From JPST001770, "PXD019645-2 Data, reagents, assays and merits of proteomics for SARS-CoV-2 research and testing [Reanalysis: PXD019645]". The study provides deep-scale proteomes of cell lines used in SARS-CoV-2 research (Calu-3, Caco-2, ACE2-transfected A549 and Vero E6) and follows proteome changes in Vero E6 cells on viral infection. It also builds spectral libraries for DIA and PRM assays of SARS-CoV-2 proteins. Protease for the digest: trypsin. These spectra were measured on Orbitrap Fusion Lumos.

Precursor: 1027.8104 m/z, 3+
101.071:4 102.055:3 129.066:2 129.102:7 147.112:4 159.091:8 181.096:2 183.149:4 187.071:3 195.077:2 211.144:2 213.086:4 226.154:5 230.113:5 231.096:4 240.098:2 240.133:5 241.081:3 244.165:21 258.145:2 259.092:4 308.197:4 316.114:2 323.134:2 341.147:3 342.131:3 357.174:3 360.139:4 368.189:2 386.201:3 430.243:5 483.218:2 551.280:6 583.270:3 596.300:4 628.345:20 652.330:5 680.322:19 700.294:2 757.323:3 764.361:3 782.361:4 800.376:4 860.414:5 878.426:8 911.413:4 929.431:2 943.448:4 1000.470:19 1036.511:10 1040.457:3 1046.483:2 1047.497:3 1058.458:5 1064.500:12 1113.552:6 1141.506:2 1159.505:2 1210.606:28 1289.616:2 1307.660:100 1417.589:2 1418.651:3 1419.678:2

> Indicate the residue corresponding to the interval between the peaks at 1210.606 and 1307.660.
The difference is 97.054, which corresponds to proline (P), residue mass 97.053.

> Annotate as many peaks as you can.
101.07 -> imm(Q), 102.06 -> a1, 129.10 -> y1-H2O, 147.11 -> y1, 159.09 -> imm(W), 183.15 -> internal PL-CO, 187.07 -> internal GE, 211.14 -> internal PL, 213.09 -> internal ET-H2O, 226.15 -> y2-H2O, 230.11 -> internal TQ, 231.10 -> internal ET, 240.13 -> b2-H2O, 241.08 -> internal EE-H2O, 244.17 -> y2, 258.15 -> b2, 259.09 -> internal EE, 308.20 -> internal PPL, 316.11 -> internal GEE, 342.13 -> internal EET-H2O, 357.17 -> internal QDL, 360.14 -> internal EET, 368.19 -> b3-H2O, 386.20 -> b3, 430.24 -> y3, 483.22 -> b4-H2O, 551.28 -> internal PPLGGE, 583.27 -> internal PLGGEE, 596.30 -> b5-H2O, 628.35 -> y5, 700.29 -> b12-H2O++, 782.36 -> b7-H2O, 800.38 -> b7, 911.41 -> b8-H2O, 943.45 -> y8, 1000.47 -> y9, 1040.46 -> b9-H2O, 1058.46 -> b9, 1113.55 -> y10, 1159.51 -> b10, 1210.61 -> y11, 1307.66 -> y12, 1417.59 -> b12

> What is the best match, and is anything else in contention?
#1 EKQDLGEEETEETQQPPLGGEEPTWPK 0.99

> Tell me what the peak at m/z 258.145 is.
The identity of the m/z 258.145 peak is b2: the first 2 residues (EK), charge 1+.

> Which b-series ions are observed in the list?
b2, b3, b7, b9, b10 and b12.